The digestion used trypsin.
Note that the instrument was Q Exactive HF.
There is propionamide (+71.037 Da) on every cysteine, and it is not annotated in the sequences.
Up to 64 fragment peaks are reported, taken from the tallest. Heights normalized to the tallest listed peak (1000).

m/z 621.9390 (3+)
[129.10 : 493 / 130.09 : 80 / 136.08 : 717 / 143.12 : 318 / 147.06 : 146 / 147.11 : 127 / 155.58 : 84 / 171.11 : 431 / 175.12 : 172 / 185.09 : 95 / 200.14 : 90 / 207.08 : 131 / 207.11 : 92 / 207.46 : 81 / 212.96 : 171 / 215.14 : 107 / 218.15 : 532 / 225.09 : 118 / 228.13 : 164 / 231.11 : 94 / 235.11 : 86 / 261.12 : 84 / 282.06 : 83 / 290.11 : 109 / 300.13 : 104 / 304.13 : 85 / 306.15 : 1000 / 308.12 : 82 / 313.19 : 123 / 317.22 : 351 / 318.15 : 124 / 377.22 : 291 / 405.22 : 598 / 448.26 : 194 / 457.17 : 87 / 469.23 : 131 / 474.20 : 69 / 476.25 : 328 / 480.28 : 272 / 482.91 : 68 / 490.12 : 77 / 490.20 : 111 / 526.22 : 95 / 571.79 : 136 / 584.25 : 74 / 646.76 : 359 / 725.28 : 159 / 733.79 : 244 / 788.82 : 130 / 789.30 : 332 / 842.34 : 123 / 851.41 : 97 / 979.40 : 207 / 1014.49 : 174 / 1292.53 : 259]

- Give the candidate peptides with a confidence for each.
  VAVQCPSEHEEDMYR
Probability: 99%

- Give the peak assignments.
  - imm(Y), 136.08
- a2, 143.12
- b2, 171.11
- y1, 175.12
- y3, 469.23
- y7(2+), 490.20
- y4, 584.25
- y10(2+), 646.76
- y11-NH3(2+), 725.28
- y11(2+), 733.79
- y12-H2O(2+), 788.82
- y12-NH3(2+), 789.30
- y6, 842.34
- y7, 979.40
- y10, 1292.53

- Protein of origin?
  LOC508963 protein (OTULIN, A6QLU9), residues 43 to 57.